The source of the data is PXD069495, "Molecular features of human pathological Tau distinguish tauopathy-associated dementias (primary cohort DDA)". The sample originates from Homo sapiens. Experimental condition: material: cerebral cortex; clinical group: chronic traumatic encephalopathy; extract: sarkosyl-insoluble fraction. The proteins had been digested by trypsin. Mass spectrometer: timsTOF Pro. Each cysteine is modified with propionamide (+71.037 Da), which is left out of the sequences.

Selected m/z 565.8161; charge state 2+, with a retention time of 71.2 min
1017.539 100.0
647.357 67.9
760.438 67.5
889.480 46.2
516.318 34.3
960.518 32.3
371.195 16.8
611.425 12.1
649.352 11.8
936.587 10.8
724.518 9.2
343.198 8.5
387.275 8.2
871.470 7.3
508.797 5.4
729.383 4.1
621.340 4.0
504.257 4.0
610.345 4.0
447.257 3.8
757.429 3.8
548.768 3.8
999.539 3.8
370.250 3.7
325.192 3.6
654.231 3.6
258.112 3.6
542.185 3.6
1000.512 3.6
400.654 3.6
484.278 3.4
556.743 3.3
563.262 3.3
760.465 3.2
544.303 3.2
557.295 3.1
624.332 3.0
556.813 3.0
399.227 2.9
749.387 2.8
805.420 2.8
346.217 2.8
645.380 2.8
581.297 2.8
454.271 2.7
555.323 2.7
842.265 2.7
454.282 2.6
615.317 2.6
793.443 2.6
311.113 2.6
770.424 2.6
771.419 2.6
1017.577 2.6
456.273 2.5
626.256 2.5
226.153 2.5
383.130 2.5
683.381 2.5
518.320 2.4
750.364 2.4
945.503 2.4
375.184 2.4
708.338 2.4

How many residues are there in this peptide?
10 residues in total.

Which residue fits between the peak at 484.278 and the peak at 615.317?
The distance between the peaks is 131.039, which fits the residue mass of methionine (M), 131.040.

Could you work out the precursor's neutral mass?
Subtract 1.00728 from the m/z and multiply the result by 2: 1129.618 Da.

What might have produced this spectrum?
IGAELMELVR
Reliability: 99%

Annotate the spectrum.
a4 343.198, y3-NH3 370.250, b4 371.195, y3 387.275, b5 484.278, y4 516.318, precursor-H2O(2+) 556.813, precursor-NH3(2+) 557.295, b6 615.317, y5 647.357, y6 760.438, y7-H2O 871.470, y7 889.480, y8 960.518, y9-H2O 999.539, y9-NH3 1000.512, y9 1017.539